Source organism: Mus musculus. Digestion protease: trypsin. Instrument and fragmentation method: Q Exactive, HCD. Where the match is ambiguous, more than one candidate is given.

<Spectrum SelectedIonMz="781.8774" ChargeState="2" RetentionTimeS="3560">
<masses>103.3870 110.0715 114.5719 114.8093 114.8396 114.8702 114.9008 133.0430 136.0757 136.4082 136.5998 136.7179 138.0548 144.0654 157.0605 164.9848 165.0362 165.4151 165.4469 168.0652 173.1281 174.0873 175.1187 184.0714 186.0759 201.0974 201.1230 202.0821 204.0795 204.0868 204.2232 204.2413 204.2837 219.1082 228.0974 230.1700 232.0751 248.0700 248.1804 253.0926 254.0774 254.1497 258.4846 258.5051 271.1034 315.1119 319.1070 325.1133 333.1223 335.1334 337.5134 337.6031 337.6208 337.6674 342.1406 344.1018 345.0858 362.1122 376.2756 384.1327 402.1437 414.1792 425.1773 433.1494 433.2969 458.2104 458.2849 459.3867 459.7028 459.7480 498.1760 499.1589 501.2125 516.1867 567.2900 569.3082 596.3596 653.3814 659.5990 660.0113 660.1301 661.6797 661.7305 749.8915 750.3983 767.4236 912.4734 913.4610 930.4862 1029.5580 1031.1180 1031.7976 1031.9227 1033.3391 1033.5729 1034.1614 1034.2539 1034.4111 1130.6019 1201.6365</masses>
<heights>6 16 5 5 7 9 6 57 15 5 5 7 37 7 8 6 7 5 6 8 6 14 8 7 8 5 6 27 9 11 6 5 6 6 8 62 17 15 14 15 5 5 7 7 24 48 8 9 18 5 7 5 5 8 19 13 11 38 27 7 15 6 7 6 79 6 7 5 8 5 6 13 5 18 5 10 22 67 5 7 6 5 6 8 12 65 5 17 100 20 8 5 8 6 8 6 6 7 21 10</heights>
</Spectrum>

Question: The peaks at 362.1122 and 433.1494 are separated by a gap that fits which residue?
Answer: Delta = 71.0372; match: alanine (A) (residue mass 71.0371).

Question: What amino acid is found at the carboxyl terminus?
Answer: K = lysine.

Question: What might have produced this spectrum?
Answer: NSC(cam)ATVYNGYGK(tmt) (confidence 99%)

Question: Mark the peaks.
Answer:
- 133.0430: C(cam) immonium
- 136.0757: Y immonium
- 173.1281: TV-CO internal
- 174.0873: a2
- 184.0714: b2-H2O
- 201.1230: TV internal
- 202.0821: b2
- 204.0795: C(cam)A-CO internal
- 230.1700: whole tag
- 232.0751: C(cam)A internal
- 248.0700: SC(cam) internal
- 315.1119: C(cam)AT-H2O internal
- 319.1070: SC(cam)A internal
- 333.1223: C(cam)AT internal
- 335.1334: YNG internal
- 344.1018: b3-H2O
- 345.0858: b3-NH3
- 362.1122: b3
- 376.2756: y1
- 433.1494: b4
- 433.2969: y2
- 516.1867: b5-H2O
- 596.3596: y3
- 653.3814: y4
- 750.3983: y5-NH3
- 767.4236: y5
- 913.4610: y6-NH3
- 930.4862: y6
- 1029.5580: y7
- 1130.6019: y8
- 1201.6365: y9

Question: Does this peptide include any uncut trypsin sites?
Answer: There are none.

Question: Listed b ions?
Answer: b2, b3 and b4.

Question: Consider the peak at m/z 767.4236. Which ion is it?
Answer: m/z 767.4236 corresponds to y5, i.e. the last 5 residues (NGYGK), charge 1+.

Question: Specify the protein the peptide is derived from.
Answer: Fibronectin type III domain-containing protein 3B (Fndc3b, Q6NWW9), residues 216 to 227.